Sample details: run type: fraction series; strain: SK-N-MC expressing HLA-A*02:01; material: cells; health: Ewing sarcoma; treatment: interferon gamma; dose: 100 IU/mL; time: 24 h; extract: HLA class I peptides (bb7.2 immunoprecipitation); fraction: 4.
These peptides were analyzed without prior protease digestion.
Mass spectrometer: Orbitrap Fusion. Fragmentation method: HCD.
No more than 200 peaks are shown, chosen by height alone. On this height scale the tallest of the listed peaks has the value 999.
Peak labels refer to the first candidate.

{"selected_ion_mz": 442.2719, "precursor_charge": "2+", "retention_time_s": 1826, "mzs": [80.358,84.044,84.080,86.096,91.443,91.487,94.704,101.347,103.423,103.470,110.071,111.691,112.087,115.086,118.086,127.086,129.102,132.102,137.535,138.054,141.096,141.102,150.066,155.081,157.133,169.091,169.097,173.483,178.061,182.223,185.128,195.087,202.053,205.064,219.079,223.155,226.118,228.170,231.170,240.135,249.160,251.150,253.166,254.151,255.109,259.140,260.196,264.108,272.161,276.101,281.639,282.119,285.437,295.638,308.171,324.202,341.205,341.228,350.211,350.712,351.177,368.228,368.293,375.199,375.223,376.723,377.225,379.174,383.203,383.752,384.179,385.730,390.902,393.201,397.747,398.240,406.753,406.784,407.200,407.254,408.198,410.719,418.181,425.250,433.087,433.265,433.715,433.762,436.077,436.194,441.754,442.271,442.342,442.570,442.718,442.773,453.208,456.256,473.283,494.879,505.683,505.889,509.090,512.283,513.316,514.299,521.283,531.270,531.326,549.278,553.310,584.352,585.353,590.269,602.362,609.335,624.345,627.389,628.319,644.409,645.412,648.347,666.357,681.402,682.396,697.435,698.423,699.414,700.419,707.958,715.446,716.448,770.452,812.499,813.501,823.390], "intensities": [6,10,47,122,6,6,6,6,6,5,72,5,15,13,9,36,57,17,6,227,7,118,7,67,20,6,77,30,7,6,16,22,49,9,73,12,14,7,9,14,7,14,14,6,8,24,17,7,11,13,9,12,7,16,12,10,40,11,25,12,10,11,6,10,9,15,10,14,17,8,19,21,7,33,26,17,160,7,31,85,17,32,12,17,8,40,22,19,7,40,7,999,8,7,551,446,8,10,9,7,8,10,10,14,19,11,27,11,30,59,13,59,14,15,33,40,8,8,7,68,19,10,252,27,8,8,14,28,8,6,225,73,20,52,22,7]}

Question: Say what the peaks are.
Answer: 84.080 -> imm(K-17), 86.096 -> imm(L/I), 112.087 -> imm(R-17), 132.102 -> y1, 141.102 -> a2, 169.097 -> b2, 240.135 -> b3, 260.196 -> y2, 341.228 -> internal AIR, 375.223 -> y3, 376.723 -> b7^2, 377.225 -> b7^2 isotope, 397.747 -> y7-18^2, 398.240 -> y7-17^2, 406.753 -> y7^2, 407.254 -> y7^2 isotope, 433.265 -> prec-18^2, 442.271 -> prec^2, 456.256 -> internal AIRD, 513.316 -> y4-18, 514.299 -> y4-17, 531.326 -> y4, 553.310 -> internal PAIRD, 624.345 -> b6, 644.409 -> y5, 645.412 -> y5 isotope, 681.402 -> internal PAIRDK, 697.435 -> y6-18, 698.423 -> y6-17, 715.446 -> y6, 716.448 -> y6 isotope, 812.499 -> y7, 813.501 -> y7 isotope

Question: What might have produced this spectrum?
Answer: {"APAIRDKL": "firm"}

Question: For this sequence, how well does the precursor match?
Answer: Compared with the calculated m/z (442.2716), the error amounts to +0.6 ppm.